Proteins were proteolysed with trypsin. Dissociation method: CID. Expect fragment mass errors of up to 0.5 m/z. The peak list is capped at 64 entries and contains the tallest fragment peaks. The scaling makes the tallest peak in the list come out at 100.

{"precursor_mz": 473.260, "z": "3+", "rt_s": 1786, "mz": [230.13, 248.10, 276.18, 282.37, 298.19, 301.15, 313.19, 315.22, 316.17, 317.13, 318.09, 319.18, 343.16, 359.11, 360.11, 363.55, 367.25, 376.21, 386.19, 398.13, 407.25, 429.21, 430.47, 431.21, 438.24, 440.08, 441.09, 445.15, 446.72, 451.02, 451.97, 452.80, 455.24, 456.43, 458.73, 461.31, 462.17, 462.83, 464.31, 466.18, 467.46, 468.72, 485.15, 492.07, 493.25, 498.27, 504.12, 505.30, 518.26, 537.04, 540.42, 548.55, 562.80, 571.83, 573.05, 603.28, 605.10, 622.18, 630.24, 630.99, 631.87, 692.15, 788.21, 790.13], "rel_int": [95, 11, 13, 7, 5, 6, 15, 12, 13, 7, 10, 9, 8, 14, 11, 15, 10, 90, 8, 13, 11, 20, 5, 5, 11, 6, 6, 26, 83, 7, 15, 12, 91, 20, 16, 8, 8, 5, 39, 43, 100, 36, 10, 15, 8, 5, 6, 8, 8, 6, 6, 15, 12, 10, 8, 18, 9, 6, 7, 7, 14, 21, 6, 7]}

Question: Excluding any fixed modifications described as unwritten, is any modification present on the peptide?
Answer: Reportable modification: yes; a TMT 6/10/11-plex tag on the N-terminus.

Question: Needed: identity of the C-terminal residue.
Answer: Arginine, R.

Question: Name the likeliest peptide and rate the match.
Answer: [TMT6plex]-HVPYSLSETR - firm

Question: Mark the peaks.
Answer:
* 276.18 = y2+
* 492.07 = y4+
* 605.10 = y5+
* 692.15 = y6+
* 367.25 = b1+
* 466.18 = b2+
* 363.55 = b4++
* 407.25 = b5++
* 571.83 = b8++
* 622.18 = b9++
* 438.24 = a2+
* 467.46 = prec-H2O+++